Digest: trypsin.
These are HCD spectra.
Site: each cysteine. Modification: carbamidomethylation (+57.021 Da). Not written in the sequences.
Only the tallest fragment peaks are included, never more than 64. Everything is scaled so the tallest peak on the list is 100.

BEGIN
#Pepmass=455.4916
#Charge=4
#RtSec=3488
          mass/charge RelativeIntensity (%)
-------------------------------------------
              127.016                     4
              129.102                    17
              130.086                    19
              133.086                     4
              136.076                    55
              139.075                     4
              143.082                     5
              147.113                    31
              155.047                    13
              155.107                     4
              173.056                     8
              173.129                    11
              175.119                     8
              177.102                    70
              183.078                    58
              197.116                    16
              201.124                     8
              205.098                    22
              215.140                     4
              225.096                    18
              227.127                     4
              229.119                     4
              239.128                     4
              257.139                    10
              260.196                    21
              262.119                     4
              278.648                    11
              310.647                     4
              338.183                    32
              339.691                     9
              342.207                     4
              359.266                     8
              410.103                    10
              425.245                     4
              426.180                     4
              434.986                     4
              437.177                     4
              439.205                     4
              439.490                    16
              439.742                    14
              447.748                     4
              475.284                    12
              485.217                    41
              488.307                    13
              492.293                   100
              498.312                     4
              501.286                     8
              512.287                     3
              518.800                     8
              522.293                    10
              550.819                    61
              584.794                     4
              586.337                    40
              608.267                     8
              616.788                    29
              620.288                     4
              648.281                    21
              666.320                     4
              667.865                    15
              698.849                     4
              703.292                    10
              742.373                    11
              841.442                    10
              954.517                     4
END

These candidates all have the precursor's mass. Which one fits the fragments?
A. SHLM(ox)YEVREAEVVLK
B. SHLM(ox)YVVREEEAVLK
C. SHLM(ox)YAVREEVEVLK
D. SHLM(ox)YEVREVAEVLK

Answer: C

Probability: 99%
Peak assignments: {"y1-H2O": 129.102, "y1-NH3": 130.086, "immonium Y": 136.076, "y1": 147.113, "internal-EV-CO": 201.124, "b2": 225.096, "internal-EV": 229.119, "y2": 260.196, "b3": 338.183, "y3": 359.266, "precursor-CH4SO++++": 439.490, "precursor-CH4SO++++ isotope": 439.742, "b4": 485.217, "y4": 488.307, "y8++": 501.286, "y9++": 550.819, "y10++": 586.337, "b10++": 616.788, "a5": 620.288, "b5": 648.281, "b11++": 666.320, "y11++": 667.865}